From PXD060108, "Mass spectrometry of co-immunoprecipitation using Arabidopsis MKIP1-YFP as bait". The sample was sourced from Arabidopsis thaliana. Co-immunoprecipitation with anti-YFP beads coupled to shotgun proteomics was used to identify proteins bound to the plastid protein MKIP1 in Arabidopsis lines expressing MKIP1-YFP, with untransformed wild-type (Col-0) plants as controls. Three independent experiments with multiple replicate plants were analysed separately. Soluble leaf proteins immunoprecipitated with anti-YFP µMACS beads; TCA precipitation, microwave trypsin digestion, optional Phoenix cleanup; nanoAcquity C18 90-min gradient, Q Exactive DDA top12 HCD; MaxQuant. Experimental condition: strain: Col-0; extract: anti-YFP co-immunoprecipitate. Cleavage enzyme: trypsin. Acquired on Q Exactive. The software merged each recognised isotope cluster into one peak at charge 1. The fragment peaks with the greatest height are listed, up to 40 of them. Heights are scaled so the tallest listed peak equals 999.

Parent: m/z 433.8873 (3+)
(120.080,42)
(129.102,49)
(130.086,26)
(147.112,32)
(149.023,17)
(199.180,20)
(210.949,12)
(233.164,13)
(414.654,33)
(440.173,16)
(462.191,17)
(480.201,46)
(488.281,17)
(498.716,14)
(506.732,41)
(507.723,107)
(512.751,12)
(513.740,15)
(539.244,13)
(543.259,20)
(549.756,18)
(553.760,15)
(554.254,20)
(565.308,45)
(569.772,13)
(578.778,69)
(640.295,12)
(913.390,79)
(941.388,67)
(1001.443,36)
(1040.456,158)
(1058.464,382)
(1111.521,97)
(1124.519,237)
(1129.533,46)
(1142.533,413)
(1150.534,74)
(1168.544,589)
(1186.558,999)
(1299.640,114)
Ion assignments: nothing assigned
Match: no reliable match